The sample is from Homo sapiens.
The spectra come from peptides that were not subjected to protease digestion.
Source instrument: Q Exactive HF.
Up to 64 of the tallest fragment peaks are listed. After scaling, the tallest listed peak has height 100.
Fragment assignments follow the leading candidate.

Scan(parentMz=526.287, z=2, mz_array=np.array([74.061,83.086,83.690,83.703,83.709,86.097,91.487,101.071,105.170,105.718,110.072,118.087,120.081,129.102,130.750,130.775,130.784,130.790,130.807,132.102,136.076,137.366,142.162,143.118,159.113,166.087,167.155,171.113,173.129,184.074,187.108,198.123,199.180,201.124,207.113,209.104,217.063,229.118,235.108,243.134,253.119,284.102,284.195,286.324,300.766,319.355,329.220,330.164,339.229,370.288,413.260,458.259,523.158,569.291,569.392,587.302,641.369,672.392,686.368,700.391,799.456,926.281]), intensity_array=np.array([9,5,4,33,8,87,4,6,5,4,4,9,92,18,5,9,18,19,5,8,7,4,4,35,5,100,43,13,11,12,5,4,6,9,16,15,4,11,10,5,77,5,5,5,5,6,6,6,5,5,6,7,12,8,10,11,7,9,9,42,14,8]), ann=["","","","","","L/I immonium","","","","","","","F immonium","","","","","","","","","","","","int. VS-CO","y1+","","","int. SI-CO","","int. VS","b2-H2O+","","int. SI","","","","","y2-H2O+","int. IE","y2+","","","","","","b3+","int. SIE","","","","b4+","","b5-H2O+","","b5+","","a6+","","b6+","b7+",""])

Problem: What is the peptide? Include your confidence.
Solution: KSIEEIVSF 0.99

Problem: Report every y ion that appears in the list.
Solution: y1 and y2.